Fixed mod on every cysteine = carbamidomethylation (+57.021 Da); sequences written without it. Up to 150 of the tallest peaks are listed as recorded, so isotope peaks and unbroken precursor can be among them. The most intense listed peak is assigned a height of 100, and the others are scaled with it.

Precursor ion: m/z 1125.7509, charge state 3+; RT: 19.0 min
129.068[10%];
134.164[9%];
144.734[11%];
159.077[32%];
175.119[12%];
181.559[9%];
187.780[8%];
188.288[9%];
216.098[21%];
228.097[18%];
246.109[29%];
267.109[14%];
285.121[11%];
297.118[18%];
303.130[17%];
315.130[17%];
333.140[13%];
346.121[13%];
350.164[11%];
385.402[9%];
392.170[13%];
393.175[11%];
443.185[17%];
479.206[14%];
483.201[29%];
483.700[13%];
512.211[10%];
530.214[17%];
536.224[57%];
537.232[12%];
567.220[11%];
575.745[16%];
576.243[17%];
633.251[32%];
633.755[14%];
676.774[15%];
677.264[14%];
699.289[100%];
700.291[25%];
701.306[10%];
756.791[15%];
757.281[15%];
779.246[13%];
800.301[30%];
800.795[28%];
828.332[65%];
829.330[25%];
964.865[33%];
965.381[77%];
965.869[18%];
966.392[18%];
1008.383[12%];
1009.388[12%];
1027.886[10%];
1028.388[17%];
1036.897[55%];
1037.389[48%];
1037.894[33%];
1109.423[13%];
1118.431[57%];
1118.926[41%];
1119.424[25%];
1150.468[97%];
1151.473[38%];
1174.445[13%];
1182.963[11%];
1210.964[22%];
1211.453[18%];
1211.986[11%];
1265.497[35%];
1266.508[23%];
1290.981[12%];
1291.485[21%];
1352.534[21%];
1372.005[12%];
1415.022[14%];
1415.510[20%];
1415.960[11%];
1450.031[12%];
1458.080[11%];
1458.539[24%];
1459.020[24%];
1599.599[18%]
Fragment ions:
159.077 → b2
175.119 → y1
216.098 → int(SQ)
228.097 → b3-H2O
246.109 → b3
267.109 → int(HE)
285.121 → int(SSQ-H2O)
303.130 → int(SSQ)
315.130 → b4-H2O
333.140 → b4
346.121 → int(CGQ)
392.170 → y3
443.185 → b5-H2O
479.206 → y4
483.201 → y8²⁺
483.700 → y8²⁺ 13C
530.214 → b6-H2O
536.224 → y5
537.232 → y5 13C
567.220 → y10-NH3²⁺
575.745 → y10²⁺
576.243 → y10²⁺ 13C
633.251 → y11²⁺
633.755 → y11²⁺ 13C
676.774 → y12²⁺
699.289 → y6
700.291 → y6 13C
756.791 → y13²⁺
800.301 → y14²⁺
828.332 → y7
829.330 → y7 13C
964.865 → y18²⁺
965.381 → y8
966.392 → y8 13C
1008.383 → y19²⁺
1027.886 → y20-H2O²⁺
1028.388 → y20-NH3²⁺
1036.897 → y20²⁺
1109.423 → y21-H2O²⁺
1118.431 → y21²⁺
1118.926 → y21²⁺ 13C
1119.424 → y21²⁺ 13C2
1150.468 → y10
1151.473 → y10 13C
1210.964 → y23²⁺
1265.497 → y11
1266.508 → y11 13C
1290.981 → y24²⁺
1291.485 → y24²⁺ 13C
1352.534 → y12
1599.599 → y14
Rank 1: TGSSQSSCCGQYGSGGSQSCSN[Deamidated]GQHEYGSCGR - confident, 99%
Bond coverage: 21 of 31
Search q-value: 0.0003
Source protein: Filaggrin-2 (FLG2, Q5D862)
Protein positions: 372-403
Measured neutral mass: 3374.231 Da

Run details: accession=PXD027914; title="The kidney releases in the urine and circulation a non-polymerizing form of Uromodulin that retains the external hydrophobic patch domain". organism=Homo sapiens. Conditions of this sample: material: urine; method: Orbitrap Exploris 480, FAIMS 3 compensation voltages, 180 min gradient. Digestion enzyme: trypsin. Fragment ions were generated by HCD.